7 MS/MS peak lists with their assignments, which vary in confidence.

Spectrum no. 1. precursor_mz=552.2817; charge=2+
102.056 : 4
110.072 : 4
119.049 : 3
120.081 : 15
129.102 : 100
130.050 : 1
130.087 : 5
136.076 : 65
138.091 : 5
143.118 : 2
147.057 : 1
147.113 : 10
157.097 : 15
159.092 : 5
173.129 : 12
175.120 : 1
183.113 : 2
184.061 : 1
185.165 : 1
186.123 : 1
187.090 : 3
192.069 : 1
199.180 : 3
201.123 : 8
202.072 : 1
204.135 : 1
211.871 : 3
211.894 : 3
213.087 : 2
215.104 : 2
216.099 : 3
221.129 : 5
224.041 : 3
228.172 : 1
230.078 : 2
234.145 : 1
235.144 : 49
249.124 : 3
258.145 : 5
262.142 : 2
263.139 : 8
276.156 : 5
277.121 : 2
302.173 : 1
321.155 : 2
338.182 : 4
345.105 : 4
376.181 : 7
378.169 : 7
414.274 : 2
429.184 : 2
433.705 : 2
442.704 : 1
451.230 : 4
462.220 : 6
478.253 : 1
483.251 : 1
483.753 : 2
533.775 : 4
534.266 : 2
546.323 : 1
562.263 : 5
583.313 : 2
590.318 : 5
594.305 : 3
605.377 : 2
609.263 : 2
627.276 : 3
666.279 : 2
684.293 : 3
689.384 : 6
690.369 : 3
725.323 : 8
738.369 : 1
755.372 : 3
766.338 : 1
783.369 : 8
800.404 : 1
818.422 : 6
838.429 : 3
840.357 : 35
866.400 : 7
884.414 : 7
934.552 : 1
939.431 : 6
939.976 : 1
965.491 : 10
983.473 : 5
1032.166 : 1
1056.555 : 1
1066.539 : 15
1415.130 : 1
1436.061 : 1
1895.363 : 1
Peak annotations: no assignments
Proposed peptide: no confident match
Measured neutral mass: 1102.549 Da

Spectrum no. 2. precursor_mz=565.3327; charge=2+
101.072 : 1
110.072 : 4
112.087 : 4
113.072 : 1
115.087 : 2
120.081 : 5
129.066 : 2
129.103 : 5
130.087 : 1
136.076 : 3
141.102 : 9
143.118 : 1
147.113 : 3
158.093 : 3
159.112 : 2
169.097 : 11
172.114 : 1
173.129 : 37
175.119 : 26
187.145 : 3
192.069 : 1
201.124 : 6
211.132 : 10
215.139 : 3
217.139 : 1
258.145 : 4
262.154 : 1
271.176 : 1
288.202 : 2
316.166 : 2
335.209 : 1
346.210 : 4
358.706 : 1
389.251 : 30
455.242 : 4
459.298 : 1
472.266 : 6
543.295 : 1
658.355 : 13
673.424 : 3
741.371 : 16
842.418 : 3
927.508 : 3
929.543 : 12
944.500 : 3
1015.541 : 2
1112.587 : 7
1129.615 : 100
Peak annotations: 101.072 immonium Q, 129.103 y1-18, 130.087 y1-17, 147.113 y1, 173.129 a2, 201.124 b2, 258.145 b3, 271.176 y3-18, 346.210 y4, 459.298 y5, 673.424 y7, 929.543 y10
Proposed peptide: SIGAQTLLGAAK
Estimated confidence: 90%
Runners-up: nothing close
Molecular formula: C49H88N14O16 | Theoretical neutral mass: 1128.6503 Da | Explained intensity: 22% | Measured neutral mass: 1128.651 Da

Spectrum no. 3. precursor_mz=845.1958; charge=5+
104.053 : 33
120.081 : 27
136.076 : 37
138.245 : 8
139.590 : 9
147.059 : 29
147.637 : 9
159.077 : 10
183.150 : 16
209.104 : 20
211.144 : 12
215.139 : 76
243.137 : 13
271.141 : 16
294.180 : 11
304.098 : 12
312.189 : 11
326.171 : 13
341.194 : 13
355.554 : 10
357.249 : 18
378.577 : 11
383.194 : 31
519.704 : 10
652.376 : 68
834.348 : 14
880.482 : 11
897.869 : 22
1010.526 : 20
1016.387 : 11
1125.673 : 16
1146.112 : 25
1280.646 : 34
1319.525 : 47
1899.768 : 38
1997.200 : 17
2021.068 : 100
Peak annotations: 104.053 immonium M, 120.081 immonium F, 136.076 immonium Y, 209.104 b2, 271.141 internal AQA, 294.180 internal PLT-18, 312.189 internal PLT, 326.171 internal EVP, 341.194 y3, 652.376 y6, 880.482 y8, 1280.646 y12, 1319.525 b11
Proposed peptide: AHEFFERDGDDIYC[+71.0371]EMPLTFAQAALGDEVEVPTLHGK
Estimated confidence: 60%
Runners-up: other, 40%
Measured neutral mass: 4220.943 Da

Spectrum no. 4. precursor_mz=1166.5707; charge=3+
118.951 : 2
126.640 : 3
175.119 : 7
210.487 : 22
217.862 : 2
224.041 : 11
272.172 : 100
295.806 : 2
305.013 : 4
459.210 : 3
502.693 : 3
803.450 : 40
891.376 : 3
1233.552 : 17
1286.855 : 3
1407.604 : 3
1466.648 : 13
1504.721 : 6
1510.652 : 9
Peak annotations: 175.119 y1, 272.172 y2, 1466.648 y11
Proposed peptide: IEDLELLSQQEKEYLLSRFQSNDM[Oxidation]HYPR
Estimated confidence: 55%
Runners-up: other, 45%
Measured neutral mass: 3496.690 Da

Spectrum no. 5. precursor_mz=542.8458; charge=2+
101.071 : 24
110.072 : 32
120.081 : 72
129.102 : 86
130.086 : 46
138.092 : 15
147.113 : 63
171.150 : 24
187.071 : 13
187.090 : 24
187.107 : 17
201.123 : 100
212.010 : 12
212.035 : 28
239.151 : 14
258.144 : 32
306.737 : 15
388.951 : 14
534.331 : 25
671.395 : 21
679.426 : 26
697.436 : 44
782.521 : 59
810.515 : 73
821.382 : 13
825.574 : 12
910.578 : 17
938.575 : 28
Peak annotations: 101.071 immonium Q, 129.102 y1-18, 130.086 y1-17, 147.113 y1, 258.144 y2-17, 534.331 precursor-17^2+, 679.426 b7-18, 697.436 b7, 782.521 a8, 810.515 b8, 910.578 y9-18, 938.575 b9
Proposed peptide: RLIGGLSLQK
Estimated confidence: 85%
Runners-up: other, 15%
Molecular formula: C48H89N15O13 | Theoretical neutral mass: 1083.6764 Da | Explained intensity: 55% | Measured neutral mass: 1083.677 Da

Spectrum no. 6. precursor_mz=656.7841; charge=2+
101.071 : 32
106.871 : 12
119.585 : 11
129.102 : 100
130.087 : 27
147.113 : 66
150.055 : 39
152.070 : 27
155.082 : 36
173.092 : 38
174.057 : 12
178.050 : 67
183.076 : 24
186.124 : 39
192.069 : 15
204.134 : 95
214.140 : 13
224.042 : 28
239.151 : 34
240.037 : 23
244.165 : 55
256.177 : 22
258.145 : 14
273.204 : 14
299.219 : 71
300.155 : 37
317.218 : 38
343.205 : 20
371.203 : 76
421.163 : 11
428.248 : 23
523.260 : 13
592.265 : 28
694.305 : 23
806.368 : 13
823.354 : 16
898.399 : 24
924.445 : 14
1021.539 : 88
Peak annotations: no assignments
Proposed peptide: unassigned
Measured neutral mass: 1311.554 Da

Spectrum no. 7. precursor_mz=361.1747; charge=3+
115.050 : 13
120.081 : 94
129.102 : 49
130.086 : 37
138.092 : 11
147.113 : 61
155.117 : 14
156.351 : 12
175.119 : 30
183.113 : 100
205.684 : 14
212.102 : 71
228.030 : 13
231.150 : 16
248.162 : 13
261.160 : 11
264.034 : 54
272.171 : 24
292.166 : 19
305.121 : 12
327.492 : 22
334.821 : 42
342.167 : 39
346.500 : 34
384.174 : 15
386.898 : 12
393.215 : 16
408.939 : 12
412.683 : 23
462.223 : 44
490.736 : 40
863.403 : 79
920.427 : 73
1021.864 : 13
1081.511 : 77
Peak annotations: no assignments
Proposed peptide: no reliable match
Measured neutral mass: 1080.502 Da

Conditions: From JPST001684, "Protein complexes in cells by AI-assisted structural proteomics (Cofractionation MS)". The specimen is from Bacillus subtilis subsp. subtilis str. 168. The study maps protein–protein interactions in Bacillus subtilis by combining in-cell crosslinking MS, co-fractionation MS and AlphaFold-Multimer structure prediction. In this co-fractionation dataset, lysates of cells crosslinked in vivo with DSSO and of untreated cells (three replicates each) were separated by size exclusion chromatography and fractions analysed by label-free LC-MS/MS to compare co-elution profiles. The enzyme used for digestion was trypsin. MS/MS acquired on Q Exactive.